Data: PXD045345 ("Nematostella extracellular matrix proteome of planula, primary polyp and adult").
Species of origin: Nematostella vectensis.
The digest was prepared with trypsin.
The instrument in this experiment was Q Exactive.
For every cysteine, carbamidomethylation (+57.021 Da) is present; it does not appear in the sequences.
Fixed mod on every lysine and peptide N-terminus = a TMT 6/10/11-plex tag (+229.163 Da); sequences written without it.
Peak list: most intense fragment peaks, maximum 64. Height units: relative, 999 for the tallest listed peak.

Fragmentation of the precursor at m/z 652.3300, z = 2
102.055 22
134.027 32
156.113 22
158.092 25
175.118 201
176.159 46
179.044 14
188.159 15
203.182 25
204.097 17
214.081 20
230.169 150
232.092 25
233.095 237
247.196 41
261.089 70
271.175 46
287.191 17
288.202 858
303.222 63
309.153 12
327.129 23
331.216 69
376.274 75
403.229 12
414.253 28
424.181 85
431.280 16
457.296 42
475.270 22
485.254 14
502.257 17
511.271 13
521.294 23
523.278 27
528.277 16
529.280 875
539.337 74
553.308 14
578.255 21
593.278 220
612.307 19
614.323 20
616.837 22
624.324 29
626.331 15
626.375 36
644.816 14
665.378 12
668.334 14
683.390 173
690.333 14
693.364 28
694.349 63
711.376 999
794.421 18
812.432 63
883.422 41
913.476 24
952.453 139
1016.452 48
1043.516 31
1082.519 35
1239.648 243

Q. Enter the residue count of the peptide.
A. 9 residues.

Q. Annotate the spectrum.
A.
* 175.118 = y1
* 288.202 = y2
* 403.229 = y3
* 614.323 = y5
* 711.376 = y6
* 331.216 = b1
* 593.278 = b3
* 690.333 = b4
* 1016.452 = b7
* 158.092 = y1-NH3
* 271.175 = y2-NH3
* 693.364 = y6-H2O
* 694.349 = y6-NH3
* 414.253 = b2-CH4SO
* 529.280 = b3-CH4SO
* 626.331 = b4-CH4SO
* 883.422 = b6-H2O
* 952.453 = b7-CH4SO
* 303.222 = a1
* 309.153 = int. PPN
* 327.129 = int. PND
* 424.181 = int. DPPN
* 230.169 = intact tag

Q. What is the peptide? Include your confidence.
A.
* TM[+15.9949]DPPNDIR	near certain

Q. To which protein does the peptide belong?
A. FAS1 domain-containing protein (NEMVEDRAFT_v1g238669, A7RJ38), residues 204 to 212.

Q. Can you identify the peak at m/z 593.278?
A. The signal at m/z 593.278 corresponds to b3, namely the first 3 residues (TMD), charge 1+.

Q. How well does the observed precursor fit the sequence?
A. The expected m/z is 652.3293, making the error +1.0 ppm.